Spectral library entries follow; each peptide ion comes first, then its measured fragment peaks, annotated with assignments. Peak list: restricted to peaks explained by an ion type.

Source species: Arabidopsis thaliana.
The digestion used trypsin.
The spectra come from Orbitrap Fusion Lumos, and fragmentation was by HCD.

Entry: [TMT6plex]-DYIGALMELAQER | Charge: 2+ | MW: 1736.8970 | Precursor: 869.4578
idx,m/e,Relative,Ion
1,1117.5682,100,y10
2,345.1977,82,b1
3,508.2611,78,b2
4,1393.7131,66,y12
5,1122.5703,66,b8
6,749.4044,64,b5
7,862.4884,60,b6
8,1230.6516,46,y11
9,175.1189,46,y1
10,621.3456,40,b3
11,616.3426,40,y5
12,230.1703,38,intact tag
13,480.2662,37,a2
14,993.5291,29,b7
15,678.3668,28,b4
16,876.4259,25,y7
17,1060.5464,20,y9
18,1306.6947,20,b10
19,989.5100,20,y8
20,1235.6510,20,b9
21,593.3499,20,a3
22,860.4528,14,precursor-H2O(2+)
23,503.2582,13,y4
24,721.4099,11,a5
25,745.3854,10,y6
26,374.1747,9,internal-LME
27,486.2305,9,y4-NH3
28,834.4939,9,a6
29,136.0756,8,immonium Y
ID confidence: very strong, 99%